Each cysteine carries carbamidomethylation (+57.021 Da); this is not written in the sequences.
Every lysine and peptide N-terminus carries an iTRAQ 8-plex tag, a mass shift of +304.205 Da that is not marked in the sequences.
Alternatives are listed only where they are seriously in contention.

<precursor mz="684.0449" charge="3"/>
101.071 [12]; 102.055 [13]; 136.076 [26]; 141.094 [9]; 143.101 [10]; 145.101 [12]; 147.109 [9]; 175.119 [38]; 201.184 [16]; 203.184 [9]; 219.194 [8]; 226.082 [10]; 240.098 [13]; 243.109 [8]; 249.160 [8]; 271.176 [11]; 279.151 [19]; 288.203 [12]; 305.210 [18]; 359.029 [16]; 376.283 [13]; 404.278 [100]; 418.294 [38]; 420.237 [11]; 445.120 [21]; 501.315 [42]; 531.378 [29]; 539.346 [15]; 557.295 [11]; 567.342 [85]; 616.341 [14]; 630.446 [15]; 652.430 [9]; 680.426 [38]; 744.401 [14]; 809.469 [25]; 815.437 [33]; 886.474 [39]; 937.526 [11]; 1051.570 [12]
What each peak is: 175.119 y1; 288.203 y2; 501.315 y4; 616.341 y5; 744.401 y6; 815.437 y7; 886.474 y8; 557.295 y10²⁺; 404.278 b1; 567.342 b2; 680.426 b3; 809.469 b4; 937.526 b5; 1051.570 b6; 271.176 y2-NH3; 376.283 a1; 539.346 a2; 652.430 a3; 243.109 int(QN); 101.071 immonium Q; 102.055 immonium E; 136.076 immonium Y; 305.210 whole tag
Peptide call: VYLEQNLAAQDNVLR 99%
PTMs: only the fixed ones
Error: -1.6 ppm
Bonds covered: 13 of 14
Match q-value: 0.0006
Protein: Tyrosine-protein phosphatase non-receptor type 23 (Ptpn23, O88902)
Measured neutral mass: 2049.113 Da
Order taken from the database: N12-V13

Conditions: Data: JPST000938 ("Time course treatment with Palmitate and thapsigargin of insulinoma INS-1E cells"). The sample material stems from Rattus rattus. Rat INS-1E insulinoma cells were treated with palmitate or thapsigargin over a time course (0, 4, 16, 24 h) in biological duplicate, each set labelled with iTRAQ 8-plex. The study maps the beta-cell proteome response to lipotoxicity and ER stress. Experimental condition: material: INS-1E insulinoma cells; strain: INS-1E. Enzyme: trypsin. These are HCD spectra acquired on LTQ Orbitrap Velos.